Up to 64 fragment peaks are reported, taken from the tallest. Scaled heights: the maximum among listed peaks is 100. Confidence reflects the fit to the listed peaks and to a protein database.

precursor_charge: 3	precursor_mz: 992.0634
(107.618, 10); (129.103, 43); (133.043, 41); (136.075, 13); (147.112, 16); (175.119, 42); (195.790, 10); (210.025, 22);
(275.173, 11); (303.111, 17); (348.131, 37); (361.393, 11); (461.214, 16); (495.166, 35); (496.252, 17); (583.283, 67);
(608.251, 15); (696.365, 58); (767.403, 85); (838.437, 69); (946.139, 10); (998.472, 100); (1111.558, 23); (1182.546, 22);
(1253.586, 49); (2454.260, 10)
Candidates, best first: {"C[+57.0215]KYDTC[+57.0215]NC[+57.0215]QNNEDC[+57.0215]LC[+57.0215]AALSSYAR isolated at M+1": "good"}
PTMs: carbamidomethylation on C1, carbamidomethylation on C6, carbamidomethylation on C8, carbamidomethylation on C14 and carbamidomethylation on C16; Chemical formula: C116H181N37O45S5; Theoretical neutral mass: 2972.1616 Da; Bond coverage: 8 of 23; Residues the ladder does not order: C1-C14, S21-A23
Fragment ions:
(107.618, 10) n/a; (129.103, 43) n/a; (133.043, 41) a1; (136.075, 13) imm Y; (147.112, 16) n/a; (175.119, 42) y1; (195.790, 10) n/a; (210.025, 22) n/a;
(275.173, 11) n/a; (303.111, 17) internal C[+57.0215]AA; (348.131, 37) n/a; (361.393, 11) n/a; (461.214, 16) n/a; (495.166, 35) n/a; (496.252, 17) y4; (583.283, 67) y5;
(608.251, 15) n/a; (696.365, 58) y6; (767.403, 85) y7; (838.437, 69) y8; (946.139, 10) n/a; (998.472, 100) y9; (1111.558, 23) y10; (1182.546, 22) n/a;
(1253.586, 49) y11-H2O; (2454.260, 10) n/a

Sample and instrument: The sample comes from Homo sapiens. Recorded for this sample: material: colon tissue; method: LC-MS/MS, Q Exactive HF. enzyme=trypsin. Fragmentation method: HCD.